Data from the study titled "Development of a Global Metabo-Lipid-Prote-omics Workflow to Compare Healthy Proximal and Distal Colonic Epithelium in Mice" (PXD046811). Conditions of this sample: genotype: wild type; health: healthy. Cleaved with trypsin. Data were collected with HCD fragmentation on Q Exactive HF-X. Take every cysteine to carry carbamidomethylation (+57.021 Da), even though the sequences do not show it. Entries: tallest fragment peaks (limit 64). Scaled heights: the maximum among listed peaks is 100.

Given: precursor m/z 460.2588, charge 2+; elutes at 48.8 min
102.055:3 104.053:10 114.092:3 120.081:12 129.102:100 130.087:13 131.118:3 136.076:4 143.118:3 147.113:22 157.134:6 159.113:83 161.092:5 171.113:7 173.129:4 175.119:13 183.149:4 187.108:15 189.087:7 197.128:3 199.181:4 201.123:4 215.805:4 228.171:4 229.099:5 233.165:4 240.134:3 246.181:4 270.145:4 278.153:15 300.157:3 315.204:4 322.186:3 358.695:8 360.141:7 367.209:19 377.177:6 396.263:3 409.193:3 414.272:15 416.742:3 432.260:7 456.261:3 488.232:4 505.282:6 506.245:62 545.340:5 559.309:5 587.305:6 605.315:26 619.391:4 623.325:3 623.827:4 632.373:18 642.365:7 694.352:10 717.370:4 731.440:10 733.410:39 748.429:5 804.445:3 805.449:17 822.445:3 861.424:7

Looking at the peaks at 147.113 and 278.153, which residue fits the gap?
The spacing comes out at 131.040. That corresponds to methionine (M), residue mass 131.040.

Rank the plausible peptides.
SVKVPMMK
Est. probability: 99%
Other possibilities: none close

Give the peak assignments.
104.05: Imm-M; 129.10: y_1-H2O; 130.09: y_1-NH3; 147.11: y_1; 159.11: a_2; 187.11: b_2; 197.13: int. VP; 228.17: int. VK; 229.10: int. PM; 278.15: y_2; 315.20: b_3; 358.70: y_6-NH3++; 360.14: int. PMM; 367.21: y_6++; 396.26: b_4-H2O; 409.19: y_3; 414.27: b_4; 416.74: y_7++; 456.26: int. KVPM; 488.23: y_4-H2O; 506.25: y_4; 605.32: y_5; 642.37: b_6; 733.41: y_6

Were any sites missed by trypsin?
Missed sites: 1, after K3.

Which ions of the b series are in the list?
b2, b3, b4 and b6.